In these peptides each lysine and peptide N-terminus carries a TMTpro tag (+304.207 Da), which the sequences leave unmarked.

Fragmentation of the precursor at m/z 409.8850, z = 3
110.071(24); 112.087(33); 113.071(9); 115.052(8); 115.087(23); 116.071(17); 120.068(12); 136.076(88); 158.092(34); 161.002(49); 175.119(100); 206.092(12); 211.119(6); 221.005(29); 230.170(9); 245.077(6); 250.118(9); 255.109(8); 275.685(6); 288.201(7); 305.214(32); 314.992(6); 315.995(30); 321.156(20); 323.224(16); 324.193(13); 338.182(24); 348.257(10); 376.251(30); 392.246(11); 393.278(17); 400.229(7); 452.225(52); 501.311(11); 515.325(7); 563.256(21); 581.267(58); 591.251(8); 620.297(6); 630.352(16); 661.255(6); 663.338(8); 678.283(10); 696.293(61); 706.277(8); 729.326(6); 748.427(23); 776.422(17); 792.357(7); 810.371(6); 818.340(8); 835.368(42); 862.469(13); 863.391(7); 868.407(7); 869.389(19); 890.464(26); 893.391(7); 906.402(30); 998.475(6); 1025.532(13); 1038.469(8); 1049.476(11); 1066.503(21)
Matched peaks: 112.087 (immonium R-NH3), 136.076 (immonium Y), 158.092 (y(1)-NH3), 175.119 (y(1)), 245.077 (int DE), 305.214 (intact tag), 321.156 (y(2)-NH3), 324.193 (b(3)++), 338.182 (y(2)), 348.257 (a(1)), 376.251 (b(1)), 452.225 (y(3)), 515.325 (b(2)-NH3), 563.256 (y(4)-H2O), 581.267 (y(4)), 630.352 (b(3)-NH3), 678.283 (y(5)-H2O), 696.293 (y(5)), 748.427 (a(4)), 776.422 (b(4)), 835.368 (y(6)-NH3), 862.469 (a(5)), 890.464 (b(5))
Candidates:
* ARDENYR: 99%
Chemical formula: C45[13C]7H83N15[15N]2O17; Precursor error: +0.3 ppm; Explained intensity: 59%; Bond coverage: 6 of 6; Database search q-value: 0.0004; Source protein: Vitamin K epoxide reductase complex subunit 1 (Vkorc1, Q9CRC0)

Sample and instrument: The sample analysed here came from Mus musculus. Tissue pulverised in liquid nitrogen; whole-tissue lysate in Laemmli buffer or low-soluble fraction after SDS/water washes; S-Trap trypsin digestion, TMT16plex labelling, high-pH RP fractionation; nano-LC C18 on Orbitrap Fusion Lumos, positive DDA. Digest: trypsin. Spectra were acquired on Orbitrap Fusion Lumos.